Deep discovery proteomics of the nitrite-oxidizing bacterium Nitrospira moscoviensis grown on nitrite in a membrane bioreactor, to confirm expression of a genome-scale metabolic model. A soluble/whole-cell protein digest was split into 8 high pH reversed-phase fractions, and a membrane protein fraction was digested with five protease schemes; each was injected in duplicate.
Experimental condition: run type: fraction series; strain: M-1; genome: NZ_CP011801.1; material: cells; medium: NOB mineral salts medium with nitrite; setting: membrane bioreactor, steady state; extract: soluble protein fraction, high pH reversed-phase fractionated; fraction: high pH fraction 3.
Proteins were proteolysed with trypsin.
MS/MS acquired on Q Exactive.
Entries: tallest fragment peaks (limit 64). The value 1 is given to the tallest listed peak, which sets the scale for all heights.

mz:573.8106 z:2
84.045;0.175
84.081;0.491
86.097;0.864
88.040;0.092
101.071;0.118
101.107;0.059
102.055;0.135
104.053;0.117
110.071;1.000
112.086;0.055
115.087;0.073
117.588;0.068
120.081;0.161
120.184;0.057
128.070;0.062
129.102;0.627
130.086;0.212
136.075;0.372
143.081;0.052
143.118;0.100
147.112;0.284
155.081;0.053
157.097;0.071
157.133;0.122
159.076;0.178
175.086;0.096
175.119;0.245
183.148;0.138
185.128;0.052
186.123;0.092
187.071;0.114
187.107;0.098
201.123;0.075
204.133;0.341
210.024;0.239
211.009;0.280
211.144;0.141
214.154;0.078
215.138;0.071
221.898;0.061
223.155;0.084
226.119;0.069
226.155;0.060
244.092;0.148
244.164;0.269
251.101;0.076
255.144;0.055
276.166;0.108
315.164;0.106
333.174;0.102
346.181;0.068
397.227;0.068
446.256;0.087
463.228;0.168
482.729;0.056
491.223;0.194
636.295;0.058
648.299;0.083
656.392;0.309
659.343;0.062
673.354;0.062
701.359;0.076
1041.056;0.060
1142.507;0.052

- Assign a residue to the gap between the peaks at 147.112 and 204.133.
  Here the gap is 57.021, a match for glycine (G) with its residue mass of 57.021.

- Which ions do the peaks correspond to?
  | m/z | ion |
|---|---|
| 84.045 | a1+ |
| 84.081 | imm(K-NH3) |
| 86.097 | imm(L/I) |
| 101.071 | imm(Q) |
| 101.107 | imm(K) |
| 102.055 | imm(E) |
| 110.071 | imm(H) |
| 129.102 | y1-H2O+ |
| 130.086 | y1-NH3+ |
| 147.112 | y1+ |
| 186.123 | y2-H2O+ |
| 187.107 | y2-NH3+ |
| 204.133 | y2+ |
| 315.164 | y3-H2O+ |
| 333.174 | y3+ |
| 397.227 | y7++ |
| 446.256 | y4+ |
| 463.228 | a4+ |
| 491.223 | b4+ |
| 656.392 | y6+ |
| 701.359 | b6+ |

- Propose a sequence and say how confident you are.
  (-17.03)-QELHPLLEGK
Chance of being right: 99%